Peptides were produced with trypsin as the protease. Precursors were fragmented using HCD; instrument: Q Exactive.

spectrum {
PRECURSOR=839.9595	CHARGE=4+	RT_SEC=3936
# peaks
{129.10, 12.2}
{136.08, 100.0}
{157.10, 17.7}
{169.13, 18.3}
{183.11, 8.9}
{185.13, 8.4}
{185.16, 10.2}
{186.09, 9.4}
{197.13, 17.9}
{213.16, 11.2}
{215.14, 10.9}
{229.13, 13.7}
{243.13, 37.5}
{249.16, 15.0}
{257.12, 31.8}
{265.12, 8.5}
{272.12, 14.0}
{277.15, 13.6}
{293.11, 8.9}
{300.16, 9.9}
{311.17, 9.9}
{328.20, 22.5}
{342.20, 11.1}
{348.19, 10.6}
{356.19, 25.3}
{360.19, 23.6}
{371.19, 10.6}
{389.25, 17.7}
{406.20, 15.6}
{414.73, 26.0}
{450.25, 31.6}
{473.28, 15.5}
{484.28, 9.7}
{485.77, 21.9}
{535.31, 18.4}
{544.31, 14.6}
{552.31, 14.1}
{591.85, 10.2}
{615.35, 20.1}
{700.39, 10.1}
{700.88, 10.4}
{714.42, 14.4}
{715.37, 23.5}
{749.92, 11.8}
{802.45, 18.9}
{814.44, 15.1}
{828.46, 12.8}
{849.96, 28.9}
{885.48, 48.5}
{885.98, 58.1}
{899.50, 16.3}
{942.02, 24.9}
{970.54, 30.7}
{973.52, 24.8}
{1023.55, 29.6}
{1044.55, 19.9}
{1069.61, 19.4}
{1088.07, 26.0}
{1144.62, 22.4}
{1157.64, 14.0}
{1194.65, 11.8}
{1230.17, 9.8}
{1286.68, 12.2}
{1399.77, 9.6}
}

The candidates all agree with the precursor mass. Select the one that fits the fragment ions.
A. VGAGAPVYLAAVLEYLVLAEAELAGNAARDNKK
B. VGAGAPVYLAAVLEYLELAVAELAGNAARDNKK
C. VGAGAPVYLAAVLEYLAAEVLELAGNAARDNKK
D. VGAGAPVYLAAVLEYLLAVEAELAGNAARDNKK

Pick C, VGAGAPVYLAAVLEYLAAEVLELAGNAARDNKK. Series b and y, matched ions: 19 for A, 19 for B, 24 for C and 19 for D.

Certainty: very high
Explained peaks:
y3: 389.25
y7: 802.45
y9: 973.52
y10: 1044.55
y11: 1157.64
y12: 1286.68
y13: 1399.77
y13^2+: 700.39
y14^2+: 749.92
y15^2+: 814.44
y16^2+: 849.96
y17^2+: 885.48
y18^2+: 942.02
y19^2+: 1023.55
y20^2+: 1088.07
y21^2+: 1144.62
b2: 157.10
b5: 356.19
b7: 552.31
b8: 715.37
b9: 828.46
b10: 899.50
b11: 970.54
b12: 1069.61
a2: 129.10
a5: 328.20
internal PV-CO: 169.13
internal LA: 185.13
internal VL-CO: 185.16
internal NA: 186.09
internal PV: 197.13
internal VL: 213.16
internal LE-CO: 215.14
internal LE: 243.13
internal YL-CO: 249.16
internal NAA: 257.12
internal EY-CO: 265.12
internal AAE: 272.12
internal YL: 277.15
internal EY: 293.11
internal AEV: 300.16
internal VLE: 342.20
internal YLA: 348.19
internal PVY: 360.19
internal AAEV: 371.19
internal LEY: 406.20
internal PVYL: 473.28
internal PVYLA: 544.31
internal PVYLAA: 615.35
imm. Y: 136.08
y13^2+ iso1: 700.88
y17^2+ iso1: 885.98